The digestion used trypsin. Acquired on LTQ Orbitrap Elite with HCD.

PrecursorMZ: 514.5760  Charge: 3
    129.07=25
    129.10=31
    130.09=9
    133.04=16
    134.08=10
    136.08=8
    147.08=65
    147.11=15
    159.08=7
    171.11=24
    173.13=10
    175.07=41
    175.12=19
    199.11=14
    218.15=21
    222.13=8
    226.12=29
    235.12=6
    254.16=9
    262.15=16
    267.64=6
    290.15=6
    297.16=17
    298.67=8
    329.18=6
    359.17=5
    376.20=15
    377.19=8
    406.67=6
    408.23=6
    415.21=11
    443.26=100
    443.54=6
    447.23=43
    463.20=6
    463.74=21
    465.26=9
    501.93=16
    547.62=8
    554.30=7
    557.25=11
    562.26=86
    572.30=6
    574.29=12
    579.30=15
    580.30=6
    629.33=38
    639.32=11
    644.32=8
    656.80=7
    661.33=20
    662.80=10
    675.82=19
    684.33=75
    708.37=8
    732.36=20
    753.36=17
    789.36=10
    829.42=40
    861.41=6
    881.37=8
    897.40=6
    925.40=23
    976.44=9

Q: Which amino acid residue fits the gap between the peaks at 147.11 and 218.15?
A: Gap: 71.04 | Match: alanine (A) | Residue mass: 71.04

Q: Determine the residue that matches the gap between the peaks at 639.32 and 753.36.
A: A gap of 114.04 fits asparagine (N), residue mass 114.04.

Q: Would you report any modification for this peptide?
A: Yes. Modification(s): carbamidomethylation on C9.

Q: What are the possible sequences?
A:
* SSPRGPGNC[Carbamidomethyl]GEPQAK (0.99)

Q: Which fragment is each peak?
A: 129.10 y1-H2O | 130.09 y1-NH3 | 133.04 immonium C(cam) | 147.08 a2 | 147.11 y1 | 175.07 b2 | 218.15 y2 | 222.13 y4(2+) | 226.12 int. PQ | 254.16 int. PR | 297.16 int. PQA | 329.18 y3-NH3 | 377.19 b8(2+) | 443.26 y4 | 465.26 int. PRGPG | 554.30 y5-H2O | 572.30 y5 | 579.30 int. PRGPGN | 629.33 y6 | 639.32 b7 | 675.82 y13-NH3(2+) | 684.33 y13(2+) | 753.36 b8 | 789.36 y7